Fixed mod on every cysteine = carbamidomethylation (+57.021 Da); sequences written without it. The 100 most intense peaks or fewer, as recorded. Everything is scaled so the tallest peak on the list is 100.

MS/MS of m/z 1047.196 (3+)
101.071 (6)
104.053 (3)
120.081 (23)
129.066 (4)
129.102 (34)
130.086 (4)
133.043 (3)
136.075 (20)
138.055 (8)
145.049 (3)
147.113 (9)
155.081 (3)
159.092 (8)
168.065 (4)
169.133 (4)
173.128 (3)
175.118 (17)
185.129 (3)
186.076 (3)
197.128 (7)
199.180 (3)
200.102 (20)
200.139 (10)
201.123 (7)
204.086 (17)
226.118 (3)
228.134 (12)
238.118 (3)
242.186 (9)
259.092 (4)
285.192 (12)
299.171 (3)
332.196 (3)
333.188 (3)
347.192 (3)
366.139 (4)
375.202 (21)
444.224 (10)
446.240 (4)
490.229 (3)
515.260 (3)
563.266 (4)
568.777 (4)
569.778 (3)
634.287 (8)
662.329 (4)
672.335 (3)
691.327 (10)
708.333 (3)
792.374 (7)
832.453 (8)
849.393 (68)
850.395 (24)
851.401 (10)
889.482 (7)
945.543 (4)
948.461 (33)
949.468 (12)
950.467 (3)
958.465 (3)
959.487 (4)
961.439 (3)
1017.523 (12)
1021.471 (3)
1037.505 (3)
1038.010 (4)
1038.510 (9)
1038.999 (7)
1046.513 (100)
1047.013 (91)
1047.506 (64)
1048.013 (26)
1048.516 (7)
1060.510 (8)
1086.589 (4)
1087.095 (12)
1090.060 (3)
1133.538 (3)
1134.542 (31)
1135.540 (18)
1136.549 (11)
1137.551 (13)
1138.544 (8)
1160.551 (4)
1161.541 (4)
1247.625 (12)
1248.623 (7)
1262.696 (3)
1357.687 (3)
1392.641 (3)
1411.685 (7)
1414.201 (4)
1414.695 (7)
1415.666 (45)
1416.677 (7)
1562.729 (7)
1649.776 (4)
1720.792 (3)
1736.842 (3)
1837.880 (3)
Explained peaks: 101.071 a2, 120.081 immonium F, 129.066 b2, 129.102 y1-H2O, 130.086 y1-NH3, 136.075 immonium Y, 147.113 y1, 159.092 immonium W, 200.102 b3, 299.171 int ALN, 347.192 y3, 444.224 int WVGT, 490.229 int PSAAY, 563.266 y5, 691.327 y7, 792.374 y8, 849.393 y9, 850.395 y9 isotope, 851.401 y9 2nd isotope, 948.461 y10, 949.468 y10 isotope, 950.467 y10 2nd isotope, 961.439 b10, 1060.510 b11, 1134.542 y11, 1135.540 y11 isotope, 1136.549 y11 2nd isotope, 1137.551 y11 3rd isotope, 1247.625 y12, 1248.623 y12 isotope, 1736.842 y17, 1837.880 y18
Leading candidate: AGALNSNDAFVLKTPSAAYLWVGTGASEAEK picked at isotope +1 (confidence 90%)
Modified residues: none
Formula: C140H216N36O46
Monoisotopic mass: 3137.5669 Da
Intensity explained: 38%
Protein: Gelsolin (GSN, P06396)
Protein's organism: Homo sapiens
Neutral mass: 3138.566 Da (M+1 peak)
Residues whose order the peaks leave open: A1-G2, L4-F10, L12-K13, P15-Y19, G25-A26, S27-E28, A29-E30

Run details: The biological source of the sample is Homo sapiens. Cleaved with trypsin. These are HCD spectra.